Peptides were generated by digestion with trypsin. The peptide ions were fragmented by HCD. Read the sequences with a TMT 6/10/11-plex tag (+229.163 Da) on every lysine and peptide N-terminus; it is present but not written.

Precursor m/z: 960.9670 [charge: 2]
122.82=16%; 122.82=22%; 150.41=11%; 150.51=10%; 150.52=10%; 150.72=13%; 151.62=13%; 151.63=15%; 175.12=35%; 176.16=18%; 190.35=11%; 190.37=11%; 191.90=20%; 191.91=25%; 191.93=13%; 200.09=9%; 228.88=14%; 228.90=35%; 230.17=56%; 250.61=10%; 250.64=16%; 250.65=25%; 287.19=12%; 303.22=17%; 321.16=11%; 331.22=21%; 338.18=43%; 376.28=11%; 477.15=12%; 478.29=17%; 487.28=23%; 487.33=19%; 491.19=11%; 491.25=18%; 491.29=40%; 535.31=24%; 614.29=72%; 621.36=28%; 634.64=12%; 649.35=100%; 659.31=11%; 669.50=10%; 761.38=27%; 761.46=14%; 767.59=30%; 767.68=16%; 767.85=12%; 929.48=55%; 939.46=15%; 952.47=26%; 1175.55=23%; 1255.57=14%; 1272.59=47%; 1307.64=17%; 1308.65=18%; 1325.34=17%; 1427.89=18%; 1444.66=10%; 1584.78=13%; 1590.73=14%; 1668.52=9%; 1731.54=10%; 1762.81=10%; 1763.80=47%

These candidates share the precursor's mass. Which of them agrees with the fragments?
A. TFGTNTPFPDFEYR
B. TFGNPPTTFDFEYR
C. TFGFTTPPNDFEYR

Answer: B (TFGNPPTTFDFEYR). b and y ions matched in the spectrum: 8 for A, 11 for B and 8 for C.

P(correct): 99%
Annotated peaks:
175.12  y1
230.17  whole tag
303.22  a1
321.16  y2-NH3
331.22  b1
338.18  y2
478.29  b2
535.31  b3
614.29  y4
621.36  a4
649.35  b4
952.47  precursor-NH3 2+
1175.55  y9
1255.57  y10-NH3
1272.59  y10
1307.64  b10
1308.65  b10 13C
1590.73  y13